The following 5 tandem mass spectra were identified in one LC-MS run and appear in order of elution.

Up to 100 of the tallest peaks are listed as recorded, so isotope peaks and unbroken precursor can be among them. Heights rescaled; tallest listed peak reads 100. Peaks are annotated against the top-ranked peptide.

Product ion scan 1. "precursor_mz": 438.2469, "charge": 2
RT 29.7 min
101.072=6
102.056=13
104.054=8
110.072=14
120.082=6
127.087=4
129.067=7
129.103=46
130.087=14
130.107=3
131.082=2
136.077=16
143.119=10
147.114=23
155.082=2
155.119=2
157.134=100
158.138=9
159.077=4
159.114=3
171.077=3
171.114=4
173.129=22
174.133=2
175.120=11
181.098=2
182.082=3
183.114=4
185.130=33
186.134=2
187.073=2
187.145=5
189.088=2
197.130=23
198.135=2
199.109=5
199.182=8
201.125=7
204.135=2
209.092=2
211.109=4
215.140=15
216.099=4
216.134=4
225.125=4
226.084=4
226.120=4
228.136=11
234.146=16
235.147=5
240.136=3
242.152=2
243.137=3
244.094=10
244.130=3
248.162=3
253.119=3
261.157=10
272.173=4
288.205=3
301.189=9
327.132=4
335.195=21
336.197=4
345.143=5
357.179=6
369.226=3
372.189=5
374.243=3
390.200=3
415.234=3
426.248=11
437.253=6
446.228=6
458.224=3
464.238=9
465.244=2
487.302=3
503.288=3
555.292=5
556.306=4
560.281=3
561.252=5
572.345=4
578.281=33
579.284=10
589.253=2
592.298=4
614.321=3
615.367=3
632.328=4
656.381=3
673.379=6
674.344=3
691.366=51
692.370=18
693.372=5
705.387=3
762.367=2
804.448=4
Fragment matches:
ion	m/z
y1+ +K	147.114
y2+ +S	234.146
y3+ +T	335.195
y4+ +E	464.238
y5+ +N	578.281
y6+ +L	691.366
y7+ +L	804.448
b2+ +AL	185.130
y1-H2O+	129.103
y1-NH3+	130.087
y2-H2O+	216.134
y4-H2O+	446.228
y5-NH3+	561.252
y6-NH3+	674.344
a2+	157.134
internal-TS-H2O	171.077
internal-TS	189.088
internal-NE-CO	216.099
internal-NE-H2O	226.084
internal-LN	228.136
internal-NE	244.094
internal-NET-H2O	327.132
internal-NET	345.143
internal-LNE	357.179
internal-LNET	458.224
immonium E	102.056
y1-H2O+ isotope	130.107
a2+ isotope	158.138
b2+ isotope	186.134
y2+ isotope	235.147
y3+ isotope	336.197
y4+ isotope	465.244
y5+ isotope	579.284
y6+ isotope	692.370
y6+ 2nd isotope	693.372
Ranked matches:
#1 ALLNETSK	very strong, 99%
Monoisotopic mass: 874.4760 Da | Error: +3.7 ppm | Organism: Candida albicans

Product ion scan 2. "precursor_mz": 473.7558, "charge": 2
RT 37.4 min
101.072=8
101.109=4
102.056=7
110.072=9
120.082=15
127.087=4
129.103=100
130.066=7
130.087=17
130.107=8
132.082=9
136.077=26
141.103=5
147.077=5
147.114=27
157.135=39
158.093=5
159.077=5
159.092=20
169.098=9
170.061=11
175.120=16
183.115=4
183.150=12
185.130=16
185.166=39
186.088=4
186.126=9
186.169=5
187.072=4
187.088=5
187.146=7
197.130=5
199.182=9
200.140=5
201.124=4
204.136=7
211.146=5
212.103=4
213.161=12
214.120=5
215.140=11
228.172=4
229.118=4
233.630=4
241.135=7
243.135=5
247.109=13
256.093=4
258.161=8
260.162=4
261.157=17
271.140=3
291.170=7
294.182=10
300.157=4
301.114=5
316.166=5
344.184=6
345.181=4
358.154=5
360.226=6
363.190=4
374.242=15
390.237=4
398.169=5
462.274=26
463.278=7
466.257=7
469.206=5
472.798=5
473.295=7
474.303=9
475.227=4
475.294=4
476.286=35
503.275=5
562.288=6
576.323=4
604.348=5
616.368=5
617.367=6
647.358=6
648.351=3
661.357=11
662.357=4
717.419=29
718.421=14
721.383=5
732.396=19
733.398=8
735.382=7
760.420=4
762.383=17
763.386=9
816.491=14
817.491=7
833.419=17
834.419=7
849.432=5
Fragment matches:
ion	m/z
y1+ +K	147.114
y3+ +TD	363.190
y5+ +AQ	562.288
y6+ +V	661.357
y7+ +V	760.420
y1-H2O+	129.103
y1-NH3+	130.087
y3-H2O+	345.181
a2+	258.161
immonium Q	101.072
immonium K	101.109
immonium W	159.092
y1-H2O+ isotope	130.107
y6+ isotope	662.357
Ranked matches:
#1 WVVAQTDK	strong, 90%
Monoisotopic mass: 945.4920 Da | Error: +5.3 ppm | Organism: Candida albicans
Probably mixed in: KVTLELGGK (2+), giving y2+ 204.136, b2+ 228.172, y3+ 261.157, y4+ 374.242, y6+ 616.368, y7+ 717.419, y8+ 816.491

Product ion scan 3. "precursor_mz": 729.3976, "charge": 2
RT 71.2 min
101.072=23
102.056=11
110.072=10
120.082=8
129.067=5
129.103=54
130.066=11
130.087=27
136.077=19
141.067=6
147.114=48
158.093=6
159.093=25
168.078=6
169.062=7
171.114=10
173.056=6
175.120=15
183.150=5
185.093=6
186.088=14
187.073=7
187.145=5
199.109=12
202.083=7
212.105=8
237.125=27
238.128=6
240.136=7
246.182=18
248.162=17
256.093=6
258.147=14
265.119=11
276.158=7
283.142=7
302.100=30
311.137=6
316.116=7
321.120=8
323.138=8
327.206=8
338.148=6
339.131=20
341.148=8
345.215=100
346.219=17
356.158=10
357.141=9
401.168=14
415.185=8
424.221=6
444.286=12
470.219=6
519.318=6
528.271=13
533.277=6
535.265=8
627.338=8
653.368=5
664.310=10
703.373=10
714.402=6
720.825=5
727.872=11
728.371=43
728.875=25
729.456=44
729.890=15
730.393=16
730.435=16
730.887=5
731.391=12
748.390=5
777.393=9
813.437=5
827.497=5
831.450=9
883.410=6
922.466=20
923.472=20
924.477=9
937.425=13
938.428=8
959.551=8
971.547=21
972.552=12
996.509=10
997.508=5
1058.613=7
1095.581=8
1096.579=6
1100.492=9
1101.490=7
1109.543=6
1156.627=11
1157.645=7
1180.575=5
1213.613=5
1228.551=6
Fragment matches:
ion	m/z
y1+ +K	147.114
y2+ +T	248.162
y3+ +P	345.215
y4+ +V	444.286
y9+	971.547
b2+ +QG	186.088
y1-H2O+	129.103
y1-NH3+	130.087
y3-H2O+	327.206
b2-H2O+	168.078
b2-NH3+	169.062
b3-NH3+	256.093
b4-H2O+	356.158
b4-NH3+	357.141
b10-H2O+	996.509
b11-H2O+	1095.581
a1+	101.072
a2+	158.093
internal-GEE	316.116
internal-GEEV	415.185
immonium E	102.056
y3+ isotope	346.219
y9+ isotope	972.552
b10-H2O+ isotope	997.508
b11-H2O+ isotope	1096.579
Ranked matches:
#1 QGSTIGEEVLVPTK	strong, 90%
Monoisotopic mass: 1456.7773 Da | Error: +2.3 ppm | Organism: Candida albicans
Probably mixed in: DGEVVKIEVEDVK (2+), giving b2+ 173.056, y2+ 246.182, b3+ 302.100, b4+ 401.168, y7+ 831.450, y8+ 959.551, y9+ 1058.613

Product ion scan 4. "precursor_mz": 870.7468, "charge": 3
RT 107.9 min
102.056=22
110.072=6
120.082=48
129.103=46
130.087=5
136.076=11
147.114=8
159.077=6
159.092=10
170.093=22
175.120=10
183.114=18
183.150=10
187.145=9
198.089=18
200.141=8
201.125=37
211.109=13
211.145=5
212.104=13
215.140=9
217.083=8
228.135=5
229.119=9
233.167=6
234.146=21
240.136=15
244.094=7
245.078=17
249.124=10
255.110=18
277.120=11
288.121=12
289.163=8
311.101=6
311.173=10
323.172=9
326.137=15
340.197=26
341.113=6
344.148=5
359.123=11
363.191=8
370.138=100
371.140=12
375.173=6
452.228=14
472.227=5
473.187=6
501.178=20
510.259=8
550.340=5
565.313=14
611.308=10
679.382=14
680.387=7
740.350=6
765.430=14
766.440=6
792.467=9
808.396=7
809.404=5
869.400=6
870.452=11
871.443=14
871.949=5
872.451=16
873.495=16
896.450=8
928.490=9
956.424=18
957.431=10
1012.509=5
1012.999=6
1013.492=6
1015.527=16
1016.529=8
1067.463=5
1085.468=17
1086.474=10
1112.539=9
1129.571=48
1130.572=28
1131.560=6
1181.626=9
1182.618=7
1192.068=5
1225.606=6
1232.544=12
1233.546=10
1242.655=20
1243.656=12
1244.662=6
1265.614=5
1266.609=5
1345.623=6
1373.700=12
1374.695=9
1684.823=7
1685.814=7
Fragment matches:
ion	m/z
y2+ +KS	234.146
y3+ +E	363.191
y4+ +F	510.259
y5+ +T	611.308
y6+ +E	740.350
y8+ +SE	956.424
y9+ +E	1085.468
y10+ +F	1232.544
y11+ +L	1345.623
y14+ +PIE	1684.823
y17++ +PNK	1012.509
b2+ +EV	229.119
b3+ +D	344.148
b4+ +E	473.187
b11+	1265.614
y9-H2O+	1067.463
b2-H2O+	211.109
b3-H2O+	326.137
a1+	102.056
a2+	201.125
internal-DEN-H2O	341.113
internal-DEN	359.123
internal-PNKPI	550.340
internal-PNKPIE	679.382
immonium F	120.082
internal-PNKPIE isotope	680.387
y8+ isotope	957.431
y9+ isotope	1086.474
y10+ isotope	1233.546
b11+ isotope	1266.609
y14+ isotope	1685.814
Ranked matches:
#1 EVDENPNKPIELFESEETFEKS	very strong, 99%
Monoisotopic mass: 2609.2021 Da | Error: +6.3 ppm | Organism: Candida albicans

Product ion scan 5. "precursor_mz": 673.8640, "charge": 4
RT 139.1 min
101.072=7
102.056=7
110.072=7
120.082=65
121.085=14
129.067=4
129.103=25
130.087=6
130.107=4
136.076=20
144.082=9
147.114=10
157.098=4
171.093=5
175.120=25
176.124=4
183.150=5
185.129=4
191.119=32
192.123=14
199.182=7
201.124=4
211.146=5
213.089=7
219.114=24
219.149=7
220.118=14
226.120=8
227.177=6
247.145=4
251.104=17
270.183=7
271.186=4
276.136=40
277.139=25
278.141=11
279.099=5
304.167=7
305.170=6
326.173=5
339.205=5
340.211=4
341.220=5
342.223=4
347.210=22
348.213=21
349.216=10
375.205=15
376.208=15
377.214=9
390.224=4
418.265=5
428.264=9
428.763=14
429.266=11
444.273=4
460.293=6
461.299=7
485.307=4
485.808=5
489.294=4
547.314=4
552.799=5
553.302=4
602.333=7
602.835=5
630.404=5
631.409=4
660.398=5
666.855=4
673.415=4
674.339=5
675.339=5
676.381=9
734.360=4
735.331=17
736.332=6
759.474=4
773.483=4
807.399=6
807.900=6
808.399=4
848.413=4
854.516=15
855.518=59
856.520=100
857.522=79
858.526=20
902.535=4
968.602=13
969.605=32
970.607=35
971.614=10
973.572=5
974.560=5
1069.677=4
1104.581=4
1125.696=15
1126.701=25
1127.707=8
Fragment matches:
ion	m/z
y1+ +K	147.114
y4+ +TGI	418.265
y5+ +E	547.314
y6+ +L	660.398
y7+ +I	773.483
y8+ +E	902.535
y9+ +A	973.572
b6+	676.381
b10+	1104.581
b10++	552.799
b11++ +V	602.333
b12++ +E	666.855
y1-H2O+	129.103
y1-NH3+	130.087
y4-NH3++	201.124
immonium Q	101.072
immonium E	102.056
immonium H	110.072
immonium F	120.082
immonium F isotope	121.085
y1-H2O+ isotope	130.107
b10++ isotope	553.302
b11++ isotope	602.835
Ranked matches:
#1 KPIHAEPPSFVEQSTAAEILETGIK	very strong, 99%
Monoisotopic mass: 2691.4119 Da | Error: +5.5 ppm | Organism: Candida albicans

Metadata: Organism(s): Candida albicans. Conditions of this sample: material: isolated mitochondria; extract: FASP trypsin digest. Digestion: trypsin. Fragment spectra were generated by HCD and measured on LTQ Orbitrap Elite.